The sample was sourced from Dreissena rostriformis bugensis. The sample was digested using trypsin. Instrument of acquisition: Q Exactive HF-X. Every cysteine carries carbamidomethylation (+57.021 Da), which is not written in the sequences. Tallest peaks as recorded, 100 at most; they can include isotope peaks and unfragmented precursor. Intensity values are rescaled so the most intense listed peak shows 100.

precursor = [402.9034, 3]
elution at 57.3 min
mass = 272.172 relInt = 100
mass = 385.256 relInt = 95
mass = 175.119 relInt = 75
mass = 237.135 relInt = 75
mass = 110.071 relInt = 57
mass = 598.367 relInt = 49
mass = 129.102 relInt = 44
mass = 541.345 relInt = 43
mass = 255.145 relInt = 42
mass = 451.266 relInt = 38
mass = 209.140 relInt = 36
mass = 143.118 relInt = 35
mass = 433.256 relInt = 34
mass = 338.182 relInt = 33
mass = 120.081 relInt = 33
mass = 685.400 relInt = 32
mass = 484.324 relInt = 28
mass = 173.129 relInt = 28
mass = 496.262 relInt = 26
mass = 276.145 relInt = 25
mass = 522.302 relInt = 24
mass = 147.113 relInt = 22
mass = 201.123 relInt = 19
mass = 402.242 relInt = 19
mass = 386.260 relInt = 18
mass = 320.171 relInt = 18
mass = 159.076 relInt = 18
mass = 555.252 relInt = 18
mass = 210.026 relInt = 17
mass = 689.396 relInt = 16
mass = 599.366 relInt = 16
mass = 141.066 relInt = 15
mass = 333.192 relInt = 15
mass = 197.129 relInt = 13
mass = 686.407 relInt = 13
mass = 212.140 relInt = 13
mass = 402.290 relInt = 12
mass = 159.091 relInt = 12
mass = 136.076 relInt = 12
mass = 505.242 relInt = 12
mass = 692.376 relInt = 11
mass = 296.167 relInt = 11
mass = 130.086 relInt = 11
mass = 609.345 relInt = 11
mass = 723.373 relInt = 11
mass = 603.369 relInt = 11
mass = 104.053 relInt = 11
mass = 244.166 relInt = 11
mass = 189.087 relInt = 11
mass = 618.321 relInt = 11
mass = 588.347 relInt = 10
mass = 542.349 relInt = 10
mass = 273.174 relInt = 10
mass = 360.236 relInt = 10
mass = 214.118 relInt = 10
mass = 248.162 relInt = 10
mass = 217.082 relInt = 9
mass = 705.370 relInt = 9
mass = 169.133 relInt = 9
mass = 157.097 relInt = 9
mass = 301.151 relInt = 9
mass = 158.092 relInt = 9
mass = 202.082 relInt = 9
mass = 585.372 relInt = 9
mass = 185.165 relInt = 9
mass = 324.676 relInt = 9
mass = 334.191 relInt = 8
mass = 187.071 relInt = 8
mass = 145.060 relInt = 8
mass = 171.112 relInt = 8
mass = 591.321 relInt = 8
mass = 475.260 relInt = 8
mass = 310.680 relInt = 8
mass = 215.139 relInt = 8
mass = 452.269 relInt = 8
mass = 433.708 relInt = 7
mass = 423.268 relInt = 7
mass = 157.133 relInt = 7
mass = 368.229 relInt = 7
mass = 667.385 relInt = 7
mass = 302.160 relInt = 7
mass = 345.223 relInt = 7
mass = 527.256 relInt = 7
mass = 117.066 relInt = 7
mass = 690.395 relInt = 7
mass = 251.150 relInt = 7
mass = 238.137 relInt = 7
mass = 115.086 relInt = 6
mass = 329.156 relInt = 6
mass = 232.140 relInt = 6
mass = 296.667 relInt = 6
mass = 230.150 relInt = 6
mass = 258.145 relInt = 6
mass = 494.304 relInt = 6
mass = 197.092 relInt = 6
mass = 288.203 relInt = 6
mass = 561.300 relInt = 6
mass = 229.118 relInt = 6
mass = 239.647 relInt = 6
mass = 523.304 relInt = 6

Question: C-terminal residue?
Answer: Arginine, written R.

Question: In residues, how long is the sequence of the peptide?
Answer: Residues: 12.

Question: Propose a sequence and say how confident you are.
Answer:
* HVTIASGGVIPR (confidence 99%)

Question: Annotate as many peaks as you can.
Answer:
ion	m/z
y2	272.172
y3	385.256
y1	175.119
b2	237.135
imm H	110.071
y6	598.367
internal GV-28	129.102
y5	541.345
y2-17	255.145
b4	451.266
a2	209.140
b4-18	433.256
b3	338.182
y7	685.400
y4	484.324
internal VT-28	173.129
b5	522.302
internal VT	201.123
y3 isotope	386.260
b3-18	320.171
internal AS	159.076
y6 isotope	599.366
internal AS-18	141.066
internal TI-18	197.129
y7 isotope	686.407
b6-18(2+)	296.167
b8	723.373
y5 isotope	542.349
y2 isotope	273.174
internal GGV	214.118
b8-18	705.370
internal GV	157.097
internal SGGV	301.151
y1-17	158.092
internal SGG	202.082
b7-18(2+)	324.676
internal SG	145.060
b6-18	591.321
internal TI	215.139
b4 isotope	452.269
a4	423.268
y3-17	368.229
y7-18	667.385
internal SG-28	117.066
b2 isotope	238.137
b6-18(2+) isotope	296.667
b5 isotope	523.304

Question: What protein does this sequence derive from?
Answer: Histone H2A (DPMN_026831, A0A9D4LTB6, Dreissena polymorpha), residues 97 to 108.

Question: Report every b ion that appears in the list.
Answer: b2, b3, b4, b5 and b8.